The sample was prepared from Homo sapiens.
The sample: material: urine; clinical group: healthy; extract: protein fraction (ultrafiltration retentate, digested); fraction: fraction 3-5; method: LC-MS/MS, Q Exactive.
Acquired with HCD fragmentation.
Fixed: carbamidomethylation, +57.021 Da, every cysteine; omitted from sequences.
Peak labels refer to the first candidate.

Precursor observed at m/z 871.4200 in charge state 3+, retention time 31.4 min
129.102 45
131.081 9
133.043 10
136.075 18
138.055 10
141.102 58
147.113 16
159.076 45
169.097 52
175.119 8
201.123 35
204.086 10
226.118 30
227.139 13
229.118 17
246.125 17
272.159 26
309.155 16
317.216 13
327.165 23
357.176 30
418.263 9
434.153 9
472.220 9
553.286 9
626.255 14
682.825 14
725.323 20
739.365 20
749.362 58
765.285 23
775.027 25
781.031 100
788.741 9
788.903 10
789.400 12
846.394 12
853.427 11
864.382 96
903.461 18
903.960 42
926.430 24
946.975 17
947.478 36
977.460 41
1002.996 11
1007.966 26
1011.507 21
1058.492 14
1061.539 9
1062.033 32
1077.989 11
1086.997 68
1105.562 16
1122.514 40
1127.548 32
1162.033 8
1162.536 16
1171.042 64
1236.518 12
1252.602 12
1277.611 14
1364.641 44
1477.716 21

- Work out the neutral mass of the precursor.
  2611.238 Da, calculated as (m/z − 1.00728) × 3.

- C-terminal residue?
  Lysine (K)

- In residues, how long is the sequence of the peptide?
  25 amino acid residues.

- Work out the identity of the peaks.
  147.113 (y1) | 317.216 (y3) | 418.263 (y4) | 749.362 (y7) | 864.382 (y8) | 977.460 (y9) | 1105.562 (y10) | 553.286 (y10++) | 1277.611 (y12) | 1364.641 (y13) | 682.825 (y13++) | 1477.716 (y14) | 739.365 (y14++) | 788.903 (y15++) | 926.430 (y17++) | 1007.966 (y18++) | 1058.492 (y19++) | 1086.997 (y20++) | 1122.514 (y21++) | 1171.042 (y22++) | 781.031 (y22+++) | 159.076 (b2) | 272.159 (b3) | 129.102 (y1-H2O) | 201.123 (y4-NH3++) | 1077.989 (y20-H2O++) | 1162.033 (y22-H2O++) | 1162.536 (y22-NH3++) | 131.081 (a2) | 141.102 (internal PA-CO) | 169.097 (internal PA) | 226.118 (internal PAG) | 229.118 (internal IN[Deamidated]) | 327.165 (internal PAGT) | 133.043 (imm(C(cam))) | 136.075 (imm(Y)) | 789.400 (y15++ isotope)

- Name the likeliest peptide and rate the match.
  TGLPAGTYCDVISGDKIN[Deamidated]GNCTGIK [99%]